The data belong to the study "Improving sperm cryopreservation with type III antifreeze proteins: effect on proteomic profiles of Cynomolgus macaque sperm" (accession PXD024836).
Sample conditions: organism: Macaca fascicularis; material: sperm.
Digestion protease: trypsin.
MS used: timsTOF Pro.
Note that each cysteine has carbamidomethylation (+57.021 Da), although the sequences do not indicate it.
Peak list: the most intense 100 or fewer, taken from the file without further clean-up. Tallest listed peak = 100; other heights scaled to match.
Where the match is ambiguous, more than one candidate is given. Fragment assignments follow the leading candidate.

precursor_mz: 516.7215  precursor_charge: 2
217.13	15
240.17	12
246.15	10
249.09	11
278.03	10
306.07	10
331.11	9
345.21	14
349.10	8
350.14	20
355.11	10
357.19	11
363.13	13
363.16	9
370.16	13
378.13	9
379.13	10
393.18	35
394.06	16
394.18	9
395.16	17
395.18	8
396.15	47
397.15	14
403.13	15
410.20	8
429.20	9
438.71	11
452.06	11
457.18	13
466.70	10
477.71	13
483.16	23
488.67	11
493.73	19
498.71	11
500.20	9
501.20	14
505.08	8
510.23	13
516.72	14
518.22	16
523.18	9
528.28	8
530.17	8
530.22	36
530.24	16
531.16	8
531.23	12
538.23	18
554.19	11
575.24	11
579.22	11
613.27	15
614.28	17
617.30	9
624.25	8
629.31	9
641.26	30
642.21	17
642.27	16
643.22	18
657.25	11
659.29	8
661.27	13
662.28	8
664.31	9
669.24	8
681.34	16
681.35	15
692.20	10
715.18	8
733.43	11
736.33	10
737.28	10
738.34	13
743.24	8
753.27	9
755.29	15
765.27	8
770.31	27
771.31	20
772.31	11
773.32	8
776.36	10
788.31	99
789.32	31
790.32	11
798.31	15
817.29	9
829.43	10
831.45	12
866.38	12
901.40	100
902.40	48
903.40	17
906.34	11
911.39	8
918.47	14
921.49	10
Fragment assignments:
y3 +MDK: 393.18
y4 +H: 530.24
y5 +E: 659.29
y6 +E: 788.31
y7 +L: 901.40
b6: 771.31
y5-18: 641.26
y6-18: 770.31
a2: 217.13
precursor(2+): 516.72
internal EEH: 396.15
y3+i: 394.18
b6+i: 772.31
b6+2i: 773.32
y6+i: 789.32
y6+2i: 790.32
y7+i: 902.40
y7+2i: 903.40
Possible sequences:
* MLEEHMDK, confident
Chemical formula: C42H69N11O15S2; Precursor error: -12.7 ppm; Termini: one end was not made by the enzyme; Order taken from the database: D7-K8